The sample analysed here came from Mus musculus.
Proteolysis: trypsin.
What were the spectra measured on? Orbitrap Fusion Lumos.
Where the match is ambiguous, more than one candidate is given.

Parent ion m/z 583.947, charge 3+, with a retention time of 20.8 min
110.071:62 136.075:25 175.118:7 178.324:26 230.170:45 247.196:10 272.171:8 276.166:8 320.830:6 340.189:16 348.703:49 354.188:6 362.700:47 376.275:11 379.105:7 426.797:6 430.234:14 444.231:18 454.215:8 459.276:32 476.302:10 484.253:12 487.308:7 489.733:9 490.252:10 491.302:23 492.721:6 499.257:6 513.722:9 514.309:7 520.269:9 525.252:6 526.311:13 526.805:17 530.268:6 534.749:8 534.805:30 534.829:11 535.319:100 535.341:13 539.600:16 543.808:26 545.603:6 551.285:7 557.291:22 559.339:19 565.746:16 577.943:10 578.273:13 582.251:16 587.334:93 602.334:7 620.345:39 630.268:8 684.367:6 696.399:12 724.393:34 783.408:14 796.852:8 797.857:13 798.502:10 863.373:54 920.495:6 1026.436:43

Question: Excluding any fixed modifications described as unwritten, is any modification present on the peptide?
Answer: Yes. Mods: a TMT 6/10/11-plex tag on the N-terminus, phosphorylation on Y6 and a TMT 6/10/11-plex tag on K8.

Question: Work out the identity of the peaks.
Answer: immonium H 110.071; immonium Y 136.075; whole tag 230.170; b4-NH3²⁺ 354.188; b4²⁺ 362.700; b5²⁺ 444.231; b2 459.276; int EK(+229.16) 487.308; y2 491.302; y5²⁺ 513.722; precursor-H3PO4³⁺ 551.285; a3 559.339; b6²⁺ 565.746; precursor-H2O³⁺ 577.943; precursor-NH3³⁺ 578.273; y6²⁺ 582.251; b3 587.334; y3-H2O 602.334; y3 620.345; b7²⁺ 630.268; a4 696.399; b4 724.393; y4 863.373; y5 1026.436

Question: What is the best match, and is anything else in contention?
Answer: (+229.16)-TQQHYY(+79.97)EK(+229.16)D (confidence 0.90) / (+229.16)-TQQHY(+79.97)YEK(+229.16)D (confidence 0.05)
The peaks do not settle the modification site.